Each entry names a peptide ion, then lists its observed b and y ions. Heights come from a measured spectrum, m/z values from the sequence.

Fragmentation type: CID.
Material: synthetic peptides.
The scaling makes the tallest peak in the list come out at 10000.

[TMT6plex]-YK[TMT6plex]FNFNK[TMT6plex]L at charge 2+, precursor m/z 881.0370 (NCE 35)
393.234 [600] [b1]
489.360 [1100] [y2]
506.295 [200] [y6++]
603.403 [1400] [y3]
636.861 [800] [b6++]
684.924 [2000] [y7++]
750.491 [5200] [b2]
815.490 [10000] [b7++]
864.514 [2200] [y5]
897.560 [1000] [b3]
1011.582 [4299] [y6]
1158.671 [900] [b5]
1272.714 [1300] [b6]
1368.840 [1300] [y7]

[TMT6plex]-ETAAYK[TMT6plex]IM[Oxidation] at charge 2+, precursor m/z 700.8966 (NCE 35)
359.213 [1100] [b1]
460.260 [600] [b2]
531.298 [800] [b3]
561.832 [5400] [b6++]
602.335 [1100] [b4]
618.374 [10000] [b7++]
636.395 [1200] [y3]
765.398 [700] [b5]
799.459 [500] [y4]
870.496 [500] [y5]
941.533 [500] [y6]
1042.580 [800] [y7]

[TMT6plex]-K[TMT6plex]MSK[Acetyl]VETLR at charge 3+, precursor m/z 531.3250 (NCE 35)
175.119 [1000] [y1]
288.203 [200] [y2]
294.218 [800] [b1++]
359.738 [600] [b2++]
389.251 [2100] [y3]
394.237 [100] [y6++]
403.254 [700] [b3++]
437.753 [100] [y7++]
488.307 [3201] [b4++]
503.273 [300] [y8++]
518.293 [800] [y4]
537.841 [1700] [b5++]
587.428 [300] [b1]
602.362 [7202] [b6++]
617.362 [900] [y5]
652.886 [5000] [b7++]
709.428 [2000] [b8++]
718.469 [10000] [b2]
787.467 [400] [y6]
874.499 [600] [y7]
1005.540 [400] [y8]

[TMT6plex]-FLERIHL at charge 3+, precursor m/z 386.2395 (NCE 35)
132.102 [400] [y1]
269.161 [400] [y2]
388.237 [200] [b4++]
444.779 [1100] [b5++]
490.323 [200] [b2]
513.308 [10000] [b6++]
619.365 [200] [b3]

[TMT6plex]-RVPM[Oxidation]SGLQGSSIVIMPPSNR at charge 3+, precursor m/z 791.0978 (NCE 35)
285.653 [513] [y5++]
365.218 [256] [b4++]
376.194 [1794] [y3]
386.271 [513] [b1]
457.250 [513] [y8++]
473.247 [1282] [y4]
485.340 [513] [b2]
493.786 [513] [b7++]
557.816 [1282] [b8++]
570.299 [10000] [y5]
586.326 [1282] [b9++]
600.824 [513] [y11++]
629.842 [769] [b10++]
673.358 [4614] [b11++]
693.364 [513] [y13++]
701.340 [5386] [y6]
729.428 [4614] [b4]
778.417 [513] [y15++]
779.435 [5640] [b13++]
814.424 [5640] [y7]
816.460 [1025] [b5]
821.933 [769] [y16++]
835.977 [8462] [b14++]
873.481 [256] [b6]
895.450 [256] [y17++]
901.497 [6665] [b15++]
913.492 [4871] [y8]
943.977 [256] [y18++]
950.023 [256] [b16++]
986.565 [513] [b7]
998.550 [1282] [b17++]
1026.576 [1025] [y9]
1099.087 [1282] [b19++]
1113.609 [769] [y10]
1114.624 [769] [b8]
1171.646 [256] [b9]
1200.641 [256] [y11]
1257.662 [513] [y12]
1258.677 [513] [b10]

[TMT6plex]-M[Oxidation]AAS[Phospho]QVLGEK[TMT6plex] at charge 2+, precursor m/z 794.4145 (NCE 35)
376.276 [7598] [y1]
377.206 [3101] [b1]
448.243 [1100] [b2]
505.318 [1801] [y2]
519.280 [2400] [b3]
562.340 [10000] [y3]
570.797 [200] [y8++]
606.315 [1500] [y9++]
675.424 [7202] [y4]
686.278 [700] [b4]
774.492 [2700] [y5]
814.337 [200] [b5]
902.551 [6602] [y6]
913.405 [3000] [b6]
1026.489 [3899] [b7]
1069.549 [2100] [y7]
1083.511 [900] [b8]
1140.586 [700] [y8]
1211.623 [2500] [y9]
1212.553 [4299] [b9]

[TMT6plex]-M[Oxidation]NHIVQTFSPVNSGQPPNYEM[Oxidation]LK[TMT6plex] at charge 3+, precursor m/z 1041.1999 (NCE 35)
376.276 [400] [y1]
484.763 [200] [b6++]
489.360 [200] [y2]
535.287 [100] [b7++]
608.821 [100] [b8++]
618.828 [7002] [y8++]
628.307 [200] [b3]
636.395 [200] [y3]
652.337 [400] [b9++]
682.858 [200] [y9++]
700.863 [100] [b10++]
741.392 [400] [b4]
750.398 [500] [b11++]
754.884 [200] [y11++]
765.438 [300] [y4]
807.419 [800] [b12++]
811.906 [200] [y12++]
840.460 [500] [b5]
850.935 [600] [b13++]
861.440 [100] [y13++]
879.446 [500] [b14++]
909.966 [1700] [y14++]
928.501 [300] [y5]
943.475 [10000] [b15++]
953.483 [600] [y15++]
968.518 [700] [b6]
992.001 [300] [b16++]
1069.566 [200] [b7]
1097.549 [200] [b18++]
1139.597 [500] [y7]
1141.570 [300] [y18++]
1179.081 [400] [b19++]
1191.104 [100] [y19++]
1216.635 [600] [b8]
1236.650 [6099] [y8]
1243.602 [100] [b20++]
1303.667 [1000] [b9]
1317.120 [300] [b21++]
1364.708 [100] [y9]
1373.662 [500] [b22++]
1421.730 [300] [y10]
1499.788 [200] [b11]
1508.762 [300] [y11]
1622.805 [400] [y12]
1818.926 [200] [y14]
1885.943 [1500] [b15]